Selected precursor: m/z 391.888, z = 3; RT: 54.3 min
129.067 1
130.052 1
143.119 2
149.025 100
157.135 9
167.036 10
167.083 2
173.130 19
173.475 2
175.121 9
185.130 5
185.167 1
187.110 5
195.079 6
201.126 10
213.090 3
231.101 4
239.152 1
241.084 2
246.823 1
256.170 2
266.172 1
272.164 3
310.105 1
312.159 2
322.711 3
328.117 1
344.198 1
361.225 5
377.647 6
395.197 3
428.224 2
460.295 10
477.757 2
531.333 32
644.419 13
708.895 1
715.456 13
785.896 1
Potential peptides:
- EESLALAVK(cm)R, 75%
Observed mass: 1172.642 Da
Peaks accounted for: y1 175.121; y2 361.225; y3 460.295; y4 531.333; y4(2+) 266.172; y5 644.419; y5(2+) 322.711; y6 715.456; y2-NH3 344.198; b2-H2O 241.084; b3-H2O 328.117; a2 231.101; internal ALA 256.170; internal SLA 272.164

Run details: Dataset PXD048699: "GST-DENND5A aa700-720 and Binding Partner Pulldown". Origin (species): Rattus norvegicus. Enzymatic digestion was performed using trypsin. Note that the instrument was Orbitrap Fusion.